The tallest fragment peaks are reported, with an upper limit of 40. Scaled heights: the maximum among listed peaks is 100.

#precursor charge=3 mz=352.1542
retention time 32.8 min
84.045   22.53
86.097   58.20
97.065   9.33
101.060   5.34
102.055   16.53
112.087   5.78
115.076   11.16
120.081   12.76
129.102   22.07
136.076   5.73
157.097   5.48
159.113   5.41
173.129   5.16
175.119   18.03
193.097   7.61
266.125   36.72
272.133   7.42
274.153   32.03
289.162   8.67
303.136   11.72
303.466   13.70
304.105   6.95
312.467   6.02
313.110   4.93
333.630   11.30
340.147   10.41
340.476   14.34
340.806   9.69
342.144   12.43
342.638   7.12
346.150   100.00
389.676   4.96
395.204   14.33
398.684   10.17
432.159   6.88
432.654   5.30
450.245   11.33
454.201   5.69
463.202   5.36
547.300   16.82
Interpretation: EEINELNR, carrying a calcium ion in place of two protons (+37.947 Da) at an undetermined site - fairly confident
Neutral mass: 1053.441 Da
Fragment annotation:
* 84.045 = immonium E-H2O
* 86.097 = immonium L/I
* 102.055 = a1+
* 112.087 = immonium R-NH3
* 175.119 = y1+
* 266.125 = y6+++
* 272.133 = y2-NH3+
* 289.162 = y2+
* 333.630 = y5-NH3++
* 342.144 = y5++
* 346.150 = p-H2O+++
* 389.676 = y6-H2O++
* 398.684 = y6++
* 454.201 = y7-H2O++
* 463.202 = y7++

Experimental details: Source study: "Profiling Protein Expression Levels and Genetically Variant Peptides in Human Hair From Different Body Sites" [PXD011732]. Biological source: Homo sapiens. The proteins were cleaved with trypsin. Spectra from Q Exactive, fragmentation method HCD.